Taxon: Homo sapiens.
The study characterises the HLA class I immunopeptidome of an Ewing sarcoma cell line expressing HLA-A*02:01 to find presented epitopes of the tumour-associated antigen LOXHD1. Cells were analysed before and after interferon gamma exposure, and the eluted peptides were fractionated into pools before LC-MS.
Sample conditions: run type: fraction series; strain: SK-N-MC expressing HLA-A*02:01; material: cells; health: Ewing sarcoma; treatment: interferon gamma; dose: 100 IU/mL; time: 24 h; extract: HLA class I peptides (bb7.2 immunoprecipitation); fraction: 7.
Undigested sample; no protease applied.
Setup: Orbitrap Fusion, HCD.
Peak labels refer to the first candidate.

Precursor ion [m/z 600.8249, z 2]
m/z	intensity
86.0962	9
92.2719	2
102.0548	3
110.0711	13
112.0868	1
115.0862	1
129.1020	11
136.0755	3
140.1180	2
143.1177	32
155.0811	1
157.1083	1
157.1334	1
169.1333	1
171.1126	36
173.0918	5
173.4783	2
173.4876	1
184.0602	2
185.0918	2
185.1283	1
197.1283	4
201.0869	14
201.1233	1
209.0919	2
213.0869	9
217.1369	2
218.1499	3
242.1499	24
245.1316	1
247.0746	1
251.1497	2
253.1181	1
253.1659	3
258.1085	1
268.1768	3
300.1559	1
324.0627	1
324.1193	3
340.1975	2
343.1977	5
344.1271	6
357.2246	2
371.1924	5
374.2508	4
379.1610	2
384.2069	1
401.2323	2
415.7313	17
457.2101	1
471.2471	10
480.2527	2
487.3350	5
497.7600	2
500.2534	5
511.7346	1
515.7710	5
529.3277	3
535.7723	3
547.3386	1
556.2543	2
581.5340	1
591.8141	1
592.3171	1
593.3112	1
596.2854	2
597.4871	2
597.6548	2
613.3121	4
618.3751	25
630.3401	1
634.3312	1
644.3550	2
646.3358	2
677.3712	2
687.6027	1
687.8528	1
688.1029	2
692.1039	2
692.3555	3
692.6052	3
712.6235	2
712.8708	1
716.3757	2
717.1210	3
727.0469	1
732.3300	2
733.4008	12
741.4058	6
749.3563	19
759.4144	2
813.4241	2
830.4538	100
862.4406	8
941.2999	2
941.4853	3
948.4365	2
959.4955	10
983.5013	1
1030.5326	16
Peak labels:
218.15 y2
374.25 y3
487.34 y4
618.38 y5
733.40 y6
830.45 y7
415.73 y7++
959.50 y8
480.25 y8++
1030.53 y9
515.77 y9++
171.11 b2
242.15 b3
371.19 b4
983.50 b9
201.12 y2-NH3
357.22 y3-NH3
716.38 y6-NH3
813.42 y7-NH3
941.49 y8-H2O
471.25 y8-H2O++
143.12 a2
343.20 a4
591.81 precursor-H2O++
157.13 internal LA-CO
173.09 internal AE-CO
185.09 internal PD-CO
185.13 internal LA
201.09 internal AE
213.09 internal PD
217.14 internal ML-CO
245.13 internal ML
247.07 internal DM
344.13 internal PDM
401.23 internal MLR
457.21 internal PDML
529.33 internal MLRK
613.31 internal PDMLR
741.41 internal PDMLRK
86.10 immonium L/I
102.05 immonium E
112.09 immonium R-NH3
592.32 precursor-H2O++ M+1
Top hit: GLAEPDMLRKA (confidence 0.99)
Formula: C51H89N15O16S
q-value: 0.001
Measured neutral mass: 1199.635 Da